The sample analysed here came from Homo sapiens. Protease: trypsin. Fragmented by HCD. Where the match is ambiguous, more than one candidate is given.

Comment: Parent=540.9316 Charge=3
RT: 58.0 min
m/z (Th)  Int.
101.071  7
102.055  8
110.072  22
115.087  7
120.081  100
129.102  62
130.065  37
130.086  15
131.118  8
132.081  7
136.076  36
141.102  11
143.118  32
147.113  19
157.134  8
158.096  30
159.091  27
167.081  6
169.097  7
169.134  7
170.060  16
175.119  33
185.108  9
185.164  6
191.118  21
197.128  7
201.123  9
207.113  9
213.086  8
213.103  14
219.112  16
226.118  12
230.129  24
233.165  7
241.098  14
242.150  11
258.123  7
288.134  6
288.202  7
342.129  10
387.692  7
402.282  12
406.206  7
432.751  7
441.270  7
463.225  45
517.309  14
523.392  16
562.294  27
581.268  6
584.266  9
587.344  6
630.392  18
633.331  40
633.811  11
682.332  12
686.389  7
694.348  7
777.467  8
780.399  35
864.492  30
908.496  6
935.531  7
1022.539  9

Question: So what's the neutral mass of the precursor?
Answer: Applying (m/z − 1.00728) × 3 yields 1619.773 Da.

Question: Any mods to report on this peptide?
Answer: Yes. Modification entry: deamidation on N4.

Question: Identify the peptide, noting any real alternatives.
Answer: WAPN[Deamidated]ENKFAVGSGSR (85%); or WAPNEN[Deamidated]KFAVGSGSR (10%)
These differ only in where the modification sits.

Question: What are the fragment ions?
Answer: 102.055 [imm(E)]; 120.081 [imm(F)]; 159.091 [imm(W)]; 175.119 [y1]; 230.129 [a2]; 258.123 [b2]; 342.129 [int PN[Deamidated]E]; 406.206 [y4]; 463.225 [y5]; 562.294 [y6]; 584.266 [int PN[Deamidated]ENK]; 633.331 [y7]; 633.811 [y12^2]; 682.332 [y13^2]; 780.399 [y8]; 908.496 [y9]; 1022.539 [y10]

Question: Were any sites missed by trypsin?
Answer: missed=1; after K7.